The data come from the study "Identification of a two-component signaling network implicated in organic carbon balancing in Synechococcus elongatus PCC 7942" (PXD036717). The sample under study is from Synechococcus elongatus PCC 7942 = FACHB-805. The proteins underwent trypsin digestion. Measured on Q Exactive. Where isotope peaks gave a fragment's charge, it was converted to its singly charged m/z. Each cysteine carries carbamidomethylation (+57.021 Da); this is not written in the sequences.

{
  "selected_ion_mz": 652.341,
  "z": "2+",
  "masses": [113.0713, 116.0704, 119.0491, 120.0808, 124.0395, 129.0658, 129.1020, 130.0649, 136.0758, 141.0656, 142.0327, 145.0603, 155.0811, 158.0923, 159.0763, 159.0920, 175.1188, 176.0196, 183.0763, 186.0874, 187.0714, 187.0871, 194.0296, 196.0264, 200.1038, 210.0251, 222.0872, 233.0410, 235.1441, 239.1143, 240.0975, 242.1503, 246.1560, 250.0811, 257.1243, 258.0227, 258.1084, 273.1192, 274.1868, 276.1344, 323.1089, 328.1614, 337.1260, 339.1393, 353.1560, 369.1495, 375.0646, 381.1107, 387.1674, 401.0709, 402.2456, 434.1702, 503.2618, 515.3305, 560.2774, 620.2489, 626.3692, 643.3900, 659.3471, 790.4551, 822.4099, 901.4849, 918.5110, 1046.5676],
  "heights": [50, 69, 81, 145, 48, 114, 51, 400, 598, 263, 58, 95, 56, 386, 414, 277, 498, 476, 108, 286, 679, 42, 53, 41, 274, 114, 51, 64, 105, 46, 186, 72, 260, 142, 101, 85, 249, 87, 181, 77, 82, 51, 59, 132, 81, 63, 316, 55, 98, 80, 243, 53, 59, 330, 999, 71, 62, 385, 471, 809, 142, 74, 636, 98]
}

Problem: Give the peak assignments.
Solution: 175.1188 y1, 274.1868 y2, 402.2456 y3, 515.3305 y4, 643.3900 y5, 790.4551 y6, 918.5110 y7, 1046.5676 y8, 187.0714 b2, 258.1084 b3, 158.0923 y1-NH3, 901.4849 y7-NH3, 240.0975 b3-H2O, 159.0763 a2, 200.1038 internal-AQ, 242.1503 internal-QL, 257.1243 internal-QQ, 276.1344 internal-QF, 328.1614 internal-AQQ, 120.0808 imm(F)

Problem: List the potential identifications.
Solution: GEAQQFQLQVR (0.99)

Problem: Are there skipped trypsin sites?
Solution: The peptide contains none.

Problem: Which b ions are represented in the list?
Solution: b2 and b3.

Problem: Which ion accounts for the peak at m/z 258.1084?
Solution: The signal at m/z 258.1084 is annotated b3: the first 3 residues (GEA), charge 1+.